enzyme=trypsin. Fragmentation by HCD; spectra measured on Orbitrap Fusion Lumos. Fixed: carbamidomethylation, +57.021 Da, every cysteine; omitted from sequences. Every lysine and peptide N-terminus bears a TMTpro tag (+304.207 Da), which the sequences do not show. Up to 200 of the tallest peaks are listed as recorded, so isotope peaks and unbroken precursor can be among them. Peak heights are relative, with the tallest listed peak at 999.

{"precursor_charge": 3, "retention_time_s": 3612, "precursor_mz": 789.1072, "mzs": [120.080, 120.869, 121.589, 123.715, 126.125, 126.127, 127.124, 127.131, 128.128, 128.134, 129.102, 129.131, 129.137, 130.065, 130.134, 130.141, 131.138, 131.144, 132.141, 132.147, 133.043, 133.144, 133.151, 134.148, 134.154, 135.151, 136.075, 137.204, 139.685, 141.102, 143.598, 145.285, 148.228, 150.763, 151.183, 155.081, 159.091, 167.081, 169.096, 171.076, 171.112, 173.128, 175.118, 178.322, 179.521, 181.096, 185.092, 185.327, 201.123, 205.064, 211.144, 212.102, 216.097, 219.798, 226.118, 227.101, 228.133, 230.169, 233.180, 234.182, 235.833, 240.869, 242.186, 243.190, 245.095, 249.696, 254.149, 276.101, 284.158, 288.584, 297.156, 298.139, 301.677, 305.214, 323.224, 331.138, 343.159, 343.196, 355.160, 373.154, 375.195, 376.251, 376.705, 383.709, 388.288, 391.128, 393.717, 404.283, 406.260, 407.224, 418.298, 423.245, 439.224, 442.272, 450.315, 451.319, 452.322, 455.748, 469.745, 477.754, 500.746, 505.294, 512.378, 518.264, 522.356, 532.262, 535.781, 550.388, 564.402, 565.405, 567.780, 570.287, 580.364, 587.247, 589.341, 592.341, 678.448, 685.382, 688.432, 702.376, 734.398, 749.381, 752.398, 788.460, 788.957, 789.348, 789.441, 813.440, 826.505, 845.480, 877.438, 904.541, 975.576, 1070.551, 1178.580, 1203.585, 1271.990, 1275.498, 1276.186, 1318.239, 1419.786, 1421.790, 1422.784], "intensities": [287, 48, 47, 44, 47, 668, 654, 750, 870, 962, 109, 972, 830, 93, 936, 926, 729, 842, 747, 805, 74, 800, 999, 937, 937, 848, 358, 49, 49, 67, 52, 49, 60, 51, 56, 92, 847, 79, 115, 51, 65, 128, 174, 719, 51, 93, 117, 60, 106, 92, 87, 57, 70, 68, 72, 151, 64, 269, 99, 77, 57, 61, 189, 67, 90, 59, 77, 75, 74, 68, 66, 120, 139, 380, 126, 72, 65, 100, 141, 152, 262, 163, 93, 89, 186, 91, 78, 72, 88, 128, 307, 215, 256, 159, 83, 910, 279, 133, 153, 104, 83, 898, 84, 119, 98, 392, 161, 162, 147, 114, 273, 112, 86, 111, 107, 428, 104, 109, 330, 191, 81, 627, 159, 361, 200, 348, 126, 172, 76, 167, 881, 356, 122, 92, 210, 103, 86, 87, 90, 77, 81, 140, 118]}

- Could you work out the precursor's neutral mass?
  Neutral mass = 3 × (m/z − 1.00728) = 2364.300 Da.

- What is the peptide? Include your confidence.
  WTPVGM[+15.9949]ADLVAPEQVK
Confidence: 99%

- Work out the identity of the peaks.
  451.319 y1, 550.388 y2, 678.448 y3, 904.541 y5, 975.576 y6, 592.341 b2, 845.480 b5, 1178.580 b8, 752.398 y11-NH3++, 159.091 imm. W, 305.214 cleaved tag, 126.125 reporter, 126.127 reporter, 127.124 reporter, 127.131 reporter, 128.128 reporter, 128.134 reporter, 129.131 reporter, 129.137 reporter, 130.134 reporter, 130.141 reporter, 131.138 reporter, 131.144 reporter, 132.141 reporter, 132.147 reporter, 133.144 reporter, 133.151 reporter, 134.148 reporter, 134.154 reporter, 135.151 reporter, 452.322 y1 isotope